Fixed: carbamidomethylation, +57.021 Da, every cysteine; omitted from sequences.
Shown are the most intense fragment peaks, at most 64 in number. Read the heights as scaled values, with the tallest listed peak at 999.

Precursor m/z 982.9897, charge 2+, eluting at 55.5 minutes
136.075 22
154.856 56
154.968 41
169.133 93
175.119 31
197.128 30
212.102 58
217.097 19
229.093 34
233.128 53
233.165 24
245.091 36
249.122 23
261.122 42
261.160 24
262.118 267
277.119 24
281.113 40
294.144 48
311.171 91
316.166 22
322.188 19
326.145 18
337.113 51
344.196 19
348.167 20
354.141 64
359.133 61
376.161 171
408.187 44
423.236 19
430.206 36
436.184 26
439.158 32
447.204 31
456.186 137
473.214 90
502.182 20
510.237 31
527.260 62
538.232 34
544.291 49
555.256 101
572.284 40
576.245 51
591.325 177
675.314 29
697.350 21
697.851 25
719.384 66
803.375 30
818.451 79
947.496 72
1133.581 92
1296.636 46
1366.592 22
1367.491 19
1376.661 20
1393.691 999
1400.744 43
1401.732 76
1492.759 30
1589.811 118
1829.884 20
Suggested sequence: FNNPVPYWEVQPATFR (prob. 0.99)
Formula: C94H129N23O24
Precursor mass error: +3.4 ppm
Matched intensity: 79%
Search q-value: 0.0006
Termini: one end was not made by the enzyme
What each peak is: y1 175.119 | y2 322.188 | y3 423.236 | y5 591.325 | y6 719.384 | y7 818.451 | y8 947.496 | y9 1133.581 | y10 1296.636 | y11 1393.691 | y11++ 697.350 | y12 1492.759 | y13 1589.811 | b2 262.118 | b3 376.161 | b4 473.214 | b5 572.284 | y11-NH3 1376.661 | b2-NH3 245.091 | b3-NH3 359.133 | b4-NH3 456.186 | b5-NH3 555.256 | a3 348.167 | a5 544.291 | internal PV-CO 169.133 | internal PV 197.128 | internal NP 212.102 | internal NN 229.093 | internal PY-CO 233.128 | internal TF 249.122 | internal PY 261.122 | internal NPV 311.171 | internal NNP 326.145 | internal PYW 447.204 | internal PYWE 576.245 | internal PYWEV 675.314 | internal PYWEVQ 803.375 | immonium Y 136.075 | y11++ iso1 697.851

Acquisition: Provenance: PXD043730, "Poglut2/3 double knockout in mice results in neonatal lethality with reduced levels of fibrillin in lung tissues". The sample was taken from Mus musculus. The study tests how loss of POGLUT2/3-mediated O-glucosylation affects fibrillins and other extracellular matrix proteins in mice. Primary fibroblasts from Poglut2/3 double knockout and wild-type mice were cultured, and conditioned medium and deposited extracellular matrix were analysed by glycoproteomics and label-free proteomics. The proteins underwent trypsin digestion. Peptides were fragmented with HCD and the spectra were recorded on Q Exactive.